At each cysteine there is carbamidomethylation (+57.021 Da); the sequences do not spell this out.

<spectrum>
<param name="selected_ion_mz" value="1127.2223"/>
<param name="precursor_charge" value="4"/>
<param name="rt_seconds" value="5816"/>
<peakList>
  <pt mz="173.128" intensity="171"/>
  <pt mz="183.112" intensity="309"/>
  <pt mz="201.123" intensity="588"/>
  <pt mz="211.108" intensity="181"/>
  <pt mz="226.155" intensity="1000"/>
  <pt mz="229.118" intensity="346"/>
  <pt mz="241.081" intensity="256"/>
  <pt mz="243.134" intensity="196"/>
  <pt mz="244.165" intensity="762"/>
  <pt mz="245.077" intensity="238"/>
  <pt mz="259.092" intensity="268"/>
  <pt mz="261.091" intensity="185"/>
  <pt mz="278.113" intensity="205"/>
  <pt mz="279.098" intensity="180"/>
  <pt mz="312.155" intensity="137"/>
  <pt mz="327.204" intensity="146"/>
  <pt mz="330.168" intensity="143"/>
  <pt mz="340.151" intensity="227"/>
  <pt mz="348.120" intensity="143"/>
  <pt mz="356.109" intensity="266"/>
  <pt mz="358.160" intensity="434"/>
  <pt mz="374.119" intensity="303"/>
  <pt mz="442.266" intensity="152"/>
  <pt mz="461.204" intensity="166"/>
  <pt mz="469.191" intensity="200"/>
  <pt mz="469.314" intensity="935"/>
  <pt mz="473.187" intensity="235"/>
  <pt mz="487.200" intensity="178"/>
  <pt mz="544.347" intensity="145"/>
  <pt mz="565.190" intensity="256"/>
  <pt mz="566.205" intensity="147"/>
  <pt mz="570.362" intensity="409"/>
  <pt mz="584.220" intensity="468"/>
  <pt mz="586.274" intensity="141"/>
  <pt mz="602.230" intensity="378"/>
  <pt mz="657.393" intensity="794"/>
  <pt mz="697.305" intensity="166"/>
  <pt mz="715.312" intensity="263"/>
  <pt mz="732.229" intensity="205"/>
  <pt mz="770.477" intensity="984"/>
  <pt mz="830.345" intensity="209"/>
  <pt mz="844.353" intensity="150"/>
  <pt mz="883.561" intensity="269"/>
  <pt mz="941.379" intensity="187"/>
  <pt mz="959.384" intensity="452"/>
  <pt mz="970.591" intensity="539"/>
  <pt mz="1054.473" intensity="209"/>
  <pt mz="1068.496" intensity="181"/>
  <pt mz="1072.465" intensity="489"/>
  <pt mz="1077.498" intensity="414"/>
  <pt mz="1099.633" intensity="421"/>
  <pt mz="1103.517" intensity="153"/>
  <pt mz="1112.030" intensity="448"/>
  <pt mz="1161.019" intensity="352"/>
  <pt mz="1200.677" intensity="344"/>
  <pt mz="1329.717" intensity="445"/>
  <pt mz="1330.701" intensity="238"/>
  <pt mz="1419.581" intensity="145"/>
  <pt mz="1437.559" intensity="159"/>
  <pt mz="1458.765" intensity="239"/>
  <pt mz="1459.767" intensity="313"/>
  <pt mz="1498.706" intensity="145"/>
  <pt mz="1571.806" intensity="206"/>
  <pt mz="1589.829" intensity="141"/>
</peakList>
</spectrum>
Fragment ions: 244.165 y2 +PK | 469.314 y4 +PK | 570.362 y5 +T | 657.393 y6 +S | 770.477 y7 +L | 883.561 y8 +I | 970.591 y9 +S | 1099.633 y10 +E | 1200.677 y11 +T | 1329.717 y12 +E | 1458.765 y13 +E | 229.118 b2 +EV | 358.160 b3 +E | 487.200 b4 +E | 602.230 b5 +D | 715.312 b6 +L | 830.345 b7 +D | 959.384 b8 +E | 1072.465 b9 +L | 226.155 y2-H2O | 1571.806 y14-H2O | 1161.019 y21-H3PO4²⁺ | 211.108 b2-H2O | 340.151 b3-H2O | 469.191 b4-H2O | 584.220 b5-H2O | 697.305 b6-H2O | 941.379 b8-H2O | 1419.581 b12-H2O | 201.123 a2 | 330.168 a3 | 241.081 internal EE-H2O | 243.134 internal EL | 245.077 internal ED | 259.092 internal EE | 261.091 internal EM | 278.113 internal YN | 279.098 internal YD | 327.204 internal TPK | 356.109 internal EED-H2O | 374.119 internal EED | 461.204 internal SLEM | 473.187 internal VEED | 1459.767 y13 M+1
Candidate: EVEEDLDELYDSLEMYNPS[+79.9663]DS[+79.9663]GPEMEETESILSTPKPK, 85%
Modified residues: phosphorylation on S19 and phosphorylation on S21
Formula: C185H287N41O81P2S2
Precursor error: +1.9 ppm
Matched intensity: 80%
Protein match: Phosphofurin acidic cluster sorting protein 1 (Pacs1, Q8K212)
Location: 359-396
Order not shown by the fragments: E1-V2, Y10-M25, P35-K36, P37-K38

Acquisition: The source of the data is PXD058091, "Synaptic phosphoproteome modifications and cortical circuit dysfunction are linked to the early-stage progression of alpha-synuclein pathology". Sample organism: Mus musculus. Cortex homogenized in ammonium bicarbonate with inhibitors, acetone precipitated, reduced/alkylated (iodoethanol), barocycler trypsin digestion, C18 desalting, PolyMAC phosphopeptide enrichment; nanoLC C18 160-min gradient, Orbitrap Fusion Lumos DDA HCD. Proteolytic enzyme: trypsin. The instrument was Orbitrap Fusion Lumos, and the fragmentation method was HCD.